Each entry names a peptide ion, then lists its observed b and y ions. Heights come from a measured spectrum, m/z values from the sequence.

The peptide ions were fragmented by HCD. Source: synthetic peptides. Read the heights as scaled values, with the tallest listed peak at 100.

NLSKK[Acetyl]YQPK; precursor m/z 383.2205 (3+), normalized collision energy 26
122.586 | 1 <y_2²⁺>
147.113 | 6 <y_1>
228.134 | 4 <b_2>
244.166 | 49 <y_2>
353.200 | 4 <y_5²⁺>
417.248 | 23 <y_6²⁺>
443.261 | 2 <b_4>
452.748 | 1 <b_7²⁺>
460.764 | 100 <y_7²⁺>
517.306 | 19 <y_8²⁺>
535.287 | 20 <y_4>
705.393 | 28 <y_5>
833.488 | 2 <y_6>
920.520 | 2 <y_7>

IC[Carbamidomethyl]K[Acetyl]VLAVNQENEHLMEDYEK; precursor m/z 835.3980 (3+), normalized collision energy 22
147.113 | 4 <y_1>
274.122 | 30 <b_2>
276.155 | 1 <y_2>
439.219 | 6 <y_3>
444.228 | 42 <b_3>
543.296 | 30 <b_4>
554.246 | 3 <y_4>
599.318 | 1 <b_10²⁺>
654.282 | 3 <y_10²⁺>
656.380 | 10 <b_5>
683.288 | 3 <y_5>
718.804 | 3 <y_11²⁺>
727.417 | 9 <b_6>
782.833 | 3 <y_12²⁺>
814.329 | 5 <y_6>
839.854 | 35 <y_13²⁺>
889.388 | 36 <y_14²⁺>
924.907 | 64 <y_15²⁺>
927.413 | 2 <y_7>
981.449 | 100 <y_16²⁺>
1030.983 | 75 <y_17²⁺>
1033.488 | 4 <b_17²⁺>
1064.472 | 1 <y_8>
1116.036 | 88 <y_18²⁺>
1179.541 | 1 <b_19²⁺>
1196.051 | 4 <y_19²⁺>
1307.557 | 2 <y_10>
1678.701 | 1 <y_13>

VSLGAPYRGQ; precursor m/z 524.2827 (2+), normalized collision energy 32
147.076 | 5 <y_1>
187.108 | 14 <b_2>
310.661 | 14 <y_5²⁺>
346.180 | 3 <y_6²⁺>
357.213 | 3 <b_4>
360.199 | 1 <y_3>
428.250 | 2 <b_5>
431.233 | 1 <y_8²⁺>
523.262 | 4 <y_4>
620.315 | 100 <y_5>
691.352 | 16 <y_6>
748.374 | 77 <y_7>
861.458 | 22 <y_8>
901.489 | 1 <b_9>
948.490 | 18 <y_9>

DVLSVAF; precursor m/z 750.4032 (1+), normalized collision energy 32
166.086 | 14 <y_1>
215.103 | 100 <b_2>
237.123 | 22 <y_2>
328.187 | 36 <b_3>
415.219 | 26 <b_4>
514.287 | 10 <b_5>

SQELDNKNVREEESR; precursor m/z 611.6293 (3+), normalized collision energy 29
175.119 | 2 <y_1>
216.098 | 31 <b_2>
262.151 | 17 <y_2>
345.140 | 12 <b_3>
391.194 | 2 <y_3>
403.194 | 1 <y_6²⁺>
452.728 | 2 <y_7²⁺>
509.749 | 5 <y_8²⁺>
520.236 | 1 <y_4>
573.797 | 5 <y_9²⁺>
630.818 | 30 <y_10²⁺>
649.279 | 2 <y_5>
688.332 | 39 <y_11²⁺>
744.874 | 51 <y_12²⁺>
786.368 | 5 <b_13²⁺>
809.395 | 100 <y_13²⁺>

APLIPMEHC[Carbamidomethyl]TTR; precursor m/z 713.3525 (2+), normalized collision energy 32
169.097 | 15 <b_2>
175.119 | 2 <y_1>
282.181 | 41 <b_3>
395.265 | 7 <b_4>
467.697 | 1 <y_7²⁺>
516.224 | 20 <y_8²⁺>
537.245 | 2 <y_4>
572.766 | 5 <y_9²⁺>
674.304 | 8 <y_5>
677.834 | 2 <y_11²⁺>
803.346 | 3 <y_6>
934.387 | 4 <y_7>
1031.440 | 100 <y_8>
1144.524 | 5 <y_9>
1257.608 | 5 <y_10>

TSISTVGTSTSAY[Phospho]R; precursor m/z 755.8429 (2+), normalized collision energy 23
302.171 | 9 <b_3>
389.203 | 11 <b_4>
418.149 | 2 <y_2>
489.186 | 3 <y_3>
490.251 | 3 <b_5>
576.218 | 8 <y_4>
589.319 | 10 <b_6>
605.261 | 7 <y_11²⁺>
661.803 | 13 <y_12²⁺>
677.265 | 8 <y_5>
764.297 | 21 <y_6>
865.345 | 20 <y_7>
922.367 | 100 <y_8>
1021.435 | 27 <y_9>
1122.483 | 19 <y_10>
1209.515 | 28 <y_11>

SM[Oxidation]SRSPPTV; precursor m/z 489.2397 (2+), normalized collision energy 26
118.086 | 34 <y_1>
219.134 | 2 <y_2>
235.075 | 22 <b_2>
283.124 | 2 <b_5²⁺>
316.187 | 21 <y_3>
322.107 | 2 <b_3>
331.650 | 64 <b_6²⁺>
380.176 | 67 <b_7²⁺>
413.239 | 31 <y_4>
430.700 | 100 <b_8²⁺>
445.724 | 3 <y_8²⁺>
478.208 | 21 <b_4>
500.271 | 8 <y_5>
565.240 | 53 <b_5>
656.373 | 4 <y_6>
662.293 | 11 <b_6>
743.405 | 55 <y_7>
860.393 | 68 <b_8>